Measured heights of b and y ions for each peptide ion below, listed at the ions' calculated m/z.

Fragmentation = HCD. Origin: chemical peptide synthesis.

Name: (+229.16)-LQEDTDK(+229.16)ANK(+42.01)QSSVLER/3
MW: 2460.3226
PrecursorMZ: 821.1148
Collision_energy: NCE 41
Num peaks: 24
175.119 999 y1
304.162 110 y2
343.254 579 b1
417.246 130 y3
471.313 390 b2
516.314 80 y4
600.355 160 b3
603.346 80 y5
644.861 170 b7^2
680.380 80 b8^2
690.378 220 y6
715.382 500 b4
737.401 220 b9^2
765.944 270 y11^2
816.430 80 b5
818.437 150 y7
822.454 60 b10^2
823.457 60 y12^2
873.981 80 y13^2
886.483 80 b11^2
931.457 529 b6
988.542 200 y8
1102.585 160 y9
1173.622 140 y10

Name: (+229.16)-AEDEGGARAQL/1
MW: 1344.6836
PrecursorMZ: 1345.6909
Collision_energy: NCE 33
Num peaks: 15
301.207 30 b1
430.250 60 b2
487.299 40 y4
545.277 150 b3
558.336 40 y5
672.379 460 y7
674.319 90 b4
731.341 50 b5
788.362 30 b6
801.421 999 y8
859.399 60 b7
916.448 220 y9
1015.501 150 b8
1086.538 50 b9
1214.596 70 b10

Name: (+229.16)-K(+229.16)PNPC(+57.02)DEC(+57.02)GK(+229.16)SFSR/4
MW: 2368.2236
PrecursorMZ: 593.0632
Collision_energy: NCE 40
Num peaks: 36
175.119 569 y1
262.151 100 y2
294.218 909 b1^2
342.744 80 b2^2
399.766 999 b3^2
409.219 90 y3
427.258 20 y5^2
448.292 50 b4^2
455.769 110 y6^2
496.251 140 y4
524.576 50 y11^3
528.307 90 b5^2
535.784 280 y7^2
585.821 549 b6^2
587.428 549 b1
600.306 689 y8^2
625.334 60 b10^3
650.342 130 b7^2
654.344 60 b11^3
657.819 190 y9^2
703.367 50 b12^3
730.357 40 b8^2
732.378 200 b13^3
737.834 180 y10^2
758.868 40 b9^2
786.361 609 y11^2
798.524 180 b3
843.382 80 y12^2
891.909 390 y13^2
910.531 50 y6
1054.547 40 b12^2
1070.561 60 y7
1199.604 60 y8
1314.631 50 y9
1474.662 30 y10
1571.714 70 y11

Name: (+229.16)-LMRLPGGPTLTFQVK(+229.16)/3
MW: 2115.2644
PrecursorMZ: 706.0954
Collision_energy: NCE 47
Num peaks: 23
315.702 290 b3^2
343.254 310 b1
376.276 999 y1
449.281 50 b6^2
474.295 160 b2
475.344 519 y2
477.791 140 b7^2
526.318 130 b8^2
576.842 270 b9^2
603.403 280 y3
630.396 180 b3
633.384 120 b10^2
683.908 120 b11^2
743.945 40 y12^2
750.471 210 y4
757.442 20 b12^2
821.471 30 b13^2
851.519 140 y5
897.554 30 b6
954.576 100 b7
964.603 20 y6
1152.676 40 b9
1486.883 40 y12

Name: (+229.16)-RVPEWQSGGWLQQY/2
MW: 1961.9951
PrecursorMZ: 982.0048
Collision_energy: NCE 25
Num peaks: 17
310.140 150 y2
386.271 100 b1
438.198 100 y3
485.340 150 b2
706.867 100 b10^2
711.435 150 b4
763.409 250 b11^2
827.439 649 b12^2
891.468 999 b13^2
897.514 50 b5
938.437 50 y8
1025.573 100 b6
1112.605 50 b7
1412.727 100 b10
1478.670 50 y12
1525.811 150 b11
1653.870 100 b12

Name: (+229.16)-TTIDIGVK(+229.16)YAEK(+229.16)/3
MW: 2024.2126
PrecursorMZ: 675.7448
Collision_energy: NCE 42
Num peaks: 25
331.218 330 b1
376.276 440 y1
432.266 330 b2
505.318 180 y2
545.350 150 b3
548.842 130 y5^2
576.355 310 y3
598.376 60 y6^2
626.887 200 y7^2
643.908 170 b8^2
660.377 999 b4
683.429 470 y8^2
725.440 80 b9^2
739.419 370 y4
740.942 130 y9^2
760.958 40 b10^2
773.461 160 b5
797.484 50 y10^2
825.479 60 b11^2
830.482 270 b6
848.008 80 y11^2
929.551 110 b7
1096.677 120 y5
1252.767 70 y7
1365.851 30 y8

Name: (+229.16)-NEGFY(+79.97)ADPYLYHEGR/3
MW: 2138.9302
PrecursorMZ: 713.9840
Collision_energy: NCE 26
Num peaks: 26
232.140 50 y2
249.625 30 y4^2
331.156 50 y5^2
344.213 20 b1
361.183 50 y3
387.698 70 y6^2
469.230 20 y7^2
473.256 30 b2
498.242 130 y4
517.756 999 y8^2
530.277 30 b3
575.270 50 y9^2
610.788 10 y10^2
661.305 240 y5
677.346 150 b4
732.303 10 y11^2
774.389 150 y6
890.385 20 b12^2
920.375 50 b5
937.453 60 y7
954.906 20 b13^2
991.412 40 b6
1034.505 120 y8
1106.439 490 b7
1149.532 20 y9
1366.555 30 b9

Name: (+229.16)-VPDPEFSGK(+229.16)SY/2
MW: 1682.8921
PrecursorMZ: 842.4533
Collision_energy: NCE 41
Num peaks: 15
269.113 20 y2
329.239 999 b1
426.291 30 b2
541.318 719 b3
572.298 20 y8^2
626.371 150 y3
683.393 330 y4
767.414 50 b5
770.425 430 y5
914.482 30 b6
917.493 400 y6
1046.536 120 y7
1143.588 789 y8
1258.615 50 y9
1355.668 180 y10

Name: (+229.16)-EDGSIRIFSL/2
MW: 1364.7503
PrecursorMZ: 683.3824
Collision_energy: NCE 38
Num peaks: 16
132.102 120 y1
219.134 380 y2
359.213 330 b1
366.202 110 y3
444.243 899 b6^2
474.240 969 b2
500.785 110 b7^2
531.261 110 b3
574.319 210 b8^2
617.835 330 b9^2
618.293 749 b4
635.388 80 y5
731.377 250 b5
835.504 30 y7
892.525 999 y8
1007.552 300 y9